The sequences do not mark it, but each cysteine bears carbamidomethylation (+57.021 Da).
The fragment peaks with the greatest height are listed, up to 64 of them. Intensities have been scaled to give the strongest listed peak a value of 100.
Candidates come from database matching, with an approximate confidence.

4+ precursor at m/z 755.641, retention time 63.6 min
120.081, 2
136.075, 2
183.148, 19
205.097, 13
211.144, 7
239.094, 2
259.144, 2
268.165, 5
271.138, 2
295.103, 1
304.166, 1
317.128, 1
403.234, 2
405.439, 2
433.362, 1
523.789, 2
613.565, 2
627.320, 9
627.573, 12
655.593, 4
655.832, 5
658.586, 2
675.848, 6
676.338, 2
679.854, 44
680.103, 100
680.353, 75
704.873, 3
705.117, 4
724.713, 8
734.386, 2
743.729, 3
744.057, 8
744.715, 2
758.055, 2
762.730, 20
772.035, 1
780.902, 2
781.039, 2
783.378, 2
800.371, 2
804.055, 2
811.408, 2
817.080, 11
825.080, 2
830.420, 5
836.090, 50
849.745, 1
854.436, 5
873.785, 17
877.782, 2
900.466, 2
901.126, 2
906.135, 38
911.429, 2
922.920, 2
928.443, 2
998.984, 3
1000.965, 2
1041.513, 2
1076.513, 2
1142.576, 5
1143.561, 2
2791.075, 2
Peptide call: FGVPLGYGGPHAAFFAVRESLVRMMPGR, 0.90
PTMs: none
Intensity explained: 72%
Taxon: Homo sapiens
Order not fixed by the main ion series: F1-G2, P10-E19, S20-R28
Annotated peaks: imm. F 120.081, imm. Y 136.075, b2 205.097, internal-PLG 268.165, b3 304.166, y9(2+) 523.789, y25(4+) 679.854, y25(4+) iso1 680.103, y25(4+) iso2 680.353, y19(3+) 724.713, b7 734.386, y21(3+) 762.730, y22(3+) 817.080, b9-18 830.420, y23(3+) 836.090, y24(3+) 873.785, y25(3+) 906.135

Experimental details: The sample originates from Homo sapiens. For digestion, trypsin was used. Peptides were fragmented with HCD.